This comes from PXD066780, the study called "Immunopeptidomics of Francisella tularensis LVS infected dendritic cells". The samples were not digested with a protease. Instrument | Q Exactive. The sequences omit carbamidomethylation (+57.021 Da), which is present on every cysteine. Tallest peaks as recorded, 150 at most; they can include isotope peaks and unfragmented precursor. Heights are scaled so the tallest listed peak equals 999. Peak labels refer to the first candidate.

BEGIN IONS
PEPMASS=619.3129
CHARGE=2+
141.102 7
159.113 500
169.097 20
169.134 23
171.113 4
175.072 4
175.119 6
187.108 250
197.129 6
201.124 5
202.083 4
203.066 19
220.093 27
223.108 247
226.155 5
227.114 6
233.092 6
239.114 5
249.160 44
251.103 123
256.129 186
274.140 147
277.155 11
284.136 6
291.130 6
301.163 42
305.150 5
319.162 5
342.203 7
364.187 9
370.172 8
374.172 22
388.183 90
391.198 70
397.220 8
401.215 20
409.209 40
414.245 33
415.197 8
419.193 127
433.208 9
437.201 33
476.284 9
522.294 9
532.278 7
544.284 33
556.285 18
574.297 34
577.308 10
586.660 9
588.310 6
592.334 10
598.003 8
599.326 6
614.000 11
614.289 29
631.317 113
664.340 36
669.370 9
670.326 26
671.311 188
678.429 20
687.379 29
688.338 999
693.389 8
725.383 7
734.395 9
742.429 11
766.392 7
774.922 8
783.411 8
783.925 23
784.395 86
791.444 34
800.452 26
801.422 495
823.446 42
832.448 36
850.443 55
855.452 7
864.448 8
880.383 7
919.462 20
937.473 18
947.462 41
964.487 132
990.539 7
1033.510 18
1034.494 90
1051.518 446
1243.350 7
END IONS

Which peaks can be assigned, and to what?
220.093 -> y2, 291.130 -> y3, 388.183 -> y4, 544.284 -> y5, 631.317 -> y6, 688.338 -> y7, 801.422 -> y8, 401.215 -> y8^2, 964.487 -> y9, 1051.518 -> y10, 187.108 -> b2, 274.140 -> b3, 437.201 -> b4, 850.443 -> b8, 202.083 -> y2-H2O, 203.066 -> y2-NH3, 370.172 -> y4-H2O, 614.289 -> y6-NH3, 670.326 -> y7-H2O, 671.311 -> y7-NH3, 783.411 -> y8-H2O, 784.395 -> y8-NH3, 947.462 -> y9-NH3, 1033.510 -> y10-H2O, 1034.494 -> y10-NH3, 169.097 -> b2-H2O, 256.129 -> b3-H2O, 419.193 -> b4-H2O, 532.278 -> b5-H2O, 159.113 -> a2, 409.209 -> a4, 171.113 -> int IG, 223.108 -> int SY-CO, 233.092 -> int SY-H2O, 249.160 -> int YI-CO, 251.103 -> int SY, 277.155 -> int YI, 301.163 -> int GSR, 364.187 -> int SYI, 414.245 -> int IGSR

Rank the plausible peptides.
SVSYIGSRPASN, 0.99

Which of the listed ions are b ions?
b2, b3, b4 and b8.

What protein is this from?
Alpha-2-macroglobulin (A2M, Q7SIH1, Bos taurus), residues 1403 to 1414.